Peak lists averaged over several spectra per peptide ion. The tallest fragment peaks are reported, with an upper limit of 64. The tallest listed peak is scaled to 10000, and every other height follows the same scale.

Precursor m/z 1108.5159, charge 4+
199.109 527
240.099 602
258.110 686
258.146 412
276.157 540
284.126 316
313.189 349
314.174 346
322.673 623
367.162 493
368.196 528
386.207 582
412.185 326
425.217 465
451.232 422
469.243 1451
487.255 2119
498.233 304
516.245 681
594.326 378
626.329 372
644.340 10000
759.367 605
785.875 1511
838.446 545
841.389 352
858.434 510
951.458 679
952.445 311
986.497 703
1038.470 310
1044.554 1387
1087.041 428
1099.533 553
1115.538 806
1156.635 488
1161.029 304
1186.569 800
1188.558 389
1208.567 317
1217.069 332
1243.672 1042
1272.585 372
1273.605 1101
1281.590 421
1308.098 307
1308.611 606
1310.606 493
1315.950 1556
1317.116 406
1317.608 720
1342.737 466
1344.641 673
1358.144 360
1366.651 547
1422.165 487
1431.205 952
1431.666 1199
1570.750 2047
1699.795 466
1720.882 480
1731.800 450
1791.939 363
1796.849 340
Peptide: EQKTPEGQAPEEIIMDQHEEIEAVEPEASAEQVDPRDEK
Reliability: 0.99
Also possible: -
Explained intensity: 73%
Bond coverage: 19 of 38
Protein match: Protein GrpE (grpE, P09372)
Species: Escherichia coli
Order not fixed by the main ion series: E1-Q2, P5-A9, P10-D16, Q17-I21, P26-E27, P35-D37, E38-K39
Peak assignments:
199.109 internal-TP
240.099 b2-H2O
258.110 b2
258.146 y2-H2O
276.157 y2
284.126 internal-PEG
314.174 internal-IEA
322.673 y5++
368.196 b3-H2O
386.207 b3
412.185 internal-PEGQ
425.217 y11+++
469.243 b4-H2O
487.255 b4
498.233 internal-PRDE
626.329 y5-H2O
644.340 y5
759.367 y6
785.875 y14++
858.434 y7
951.458 b9-H2O
952.445 b9-NH3
986.497 y8
1115.538 y9
1186.569 y10
1208.567 b21-NH3++
1217.069 b21++
1272.585 b22-H2O++
1273.605 y11
1281.590 b22++
1308.098 b23-H2O++
1308.611 b23-NH3++
1317.116 b23++
1317.608 b23++ 13C
1344.641 y12
1358.144 b24-NH3++
1366.651 b24++
1422.165 b25-H2O++
1570.750 y14
1699.795 y15
1731.800 y30++
1796.849 b16

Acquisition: This one is from Escherichia coli. Fragmentation was carried out by HCD.